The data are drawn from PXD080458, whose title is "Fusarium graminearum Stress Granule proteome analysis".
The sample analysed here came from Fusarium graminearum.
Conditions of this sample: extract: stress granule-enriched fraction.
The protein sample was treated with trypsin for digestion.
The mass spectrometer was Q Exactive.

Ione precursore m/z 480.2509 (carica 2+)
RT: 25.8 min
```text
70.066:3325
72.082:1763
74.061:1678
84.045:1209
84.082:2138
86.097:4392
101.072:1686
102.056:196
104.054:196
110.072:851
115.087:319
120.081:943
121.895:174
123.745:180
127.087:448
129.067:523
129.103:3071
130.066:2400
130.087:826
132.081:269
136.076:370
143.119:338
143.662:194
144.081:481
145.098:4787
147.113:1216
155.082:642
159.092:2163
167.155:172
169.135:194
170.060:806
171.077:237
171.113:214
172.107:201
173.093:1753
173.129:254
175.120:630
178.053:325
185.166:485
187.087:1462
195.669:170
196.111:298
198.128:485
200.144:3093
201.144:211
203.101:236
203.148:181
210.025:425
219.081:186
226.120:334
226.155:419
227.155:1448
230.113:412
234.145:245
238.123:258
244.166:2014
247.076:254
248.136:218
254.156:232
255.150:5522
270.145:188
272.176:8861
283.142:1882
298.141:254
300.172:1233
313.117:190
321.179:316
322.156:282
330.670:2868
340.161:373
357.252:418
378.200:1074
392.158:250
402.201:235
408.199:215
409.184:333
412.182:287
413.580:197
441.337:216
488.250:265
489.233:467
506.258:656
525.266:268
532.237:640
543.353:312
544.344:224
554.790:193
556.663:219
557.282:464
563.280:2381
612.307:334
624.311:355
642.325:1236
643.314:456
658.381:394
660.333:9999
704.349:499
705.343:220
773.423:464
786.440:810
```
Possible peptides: {"WLPGQGSSK": 0.99}
Modifications: none
Elemental formula: C43H66N12O13
Calculated mass: 958.4872 Da
Error: +0.0 ppm
Backbone bonds with an ion: 8 of 8
Peak labels: 660.333 y(7) | 272.176 a(2) | 86.097 immonium L/I | 70.066 immonium P | 129.103 y(1)-H2O | 330.670 y(7)²⁺ | 563.280 y(6) | 159.092 immonium W | 84.082 immonium K-NH3 | 283.142 PGQ internal | 101.072 immonium Q | 642.325 y(7)-H2O | 300.172 b(2) | 147.113 y(1) | 84.045 immonium Q-NH3 | 378.200 y(4) | 130.087 y(1)-NH3 | 506.258 y(5) | 155.082 PG internal | 489.233 y(5)-NH3 | 773.423 y(8) | 127.087 PG-CO internal | 340.161 PGQG internal | 321.179 y(3) | 322.156 y(7)-NH3²⁺ | 488.250 y(5)-H2O | 234.145 y(2)
Likely interfering peptide: TAGADSVLPK, 2+, precursor 479.76. Ions: 173.093 b(2) | 230.113 b(3) | 244.166 y(2) | 357.252 y(3) | 543.353 y(5) | 658.381 y(6) | 786.440 y(8)